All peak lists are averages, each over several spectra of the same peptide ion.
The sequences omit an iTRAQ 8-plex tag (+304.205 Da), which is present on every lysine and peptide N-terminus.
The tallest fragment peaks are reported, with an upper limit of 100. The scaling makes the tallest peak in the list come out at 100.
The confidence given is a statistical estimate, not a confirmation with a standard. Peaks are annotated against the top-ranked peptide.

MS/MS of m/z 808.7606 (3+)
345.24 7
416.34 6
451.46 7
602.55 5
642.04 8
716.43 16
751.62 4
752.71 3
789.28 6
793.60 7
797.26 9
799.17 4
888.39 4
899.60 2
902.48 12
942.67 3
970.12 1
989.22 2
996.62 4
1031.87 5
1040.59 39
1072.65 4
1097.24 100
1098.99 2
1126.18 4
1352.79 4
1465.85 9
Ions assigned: {"y3": 345.24, "y4": 416.34, "y6": 602.55, "y7": 716.43, "y9": 902.48, "b18^2+": 1040.59, "y11": 1072.65, "b19^2+": 1097.24, "b10": 1352.79, "b11": 1465.85}
Candidate sequences:
1. LAETYLSQAALGDANADAIGR: 90%
Modifications: only the fixed ones
Calculated monoisotopic mass: 2423.2599 Da
Share of listed intensity explained: 73%
Residues whose order the peaks leave open: L1-A10, D13-A14, A16-D17, G20-R21

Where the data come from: The origin of the sample is Arabidopsis thaliana. Fragmentation type: CID. Fragment m/z values are accurate only to about 0.5.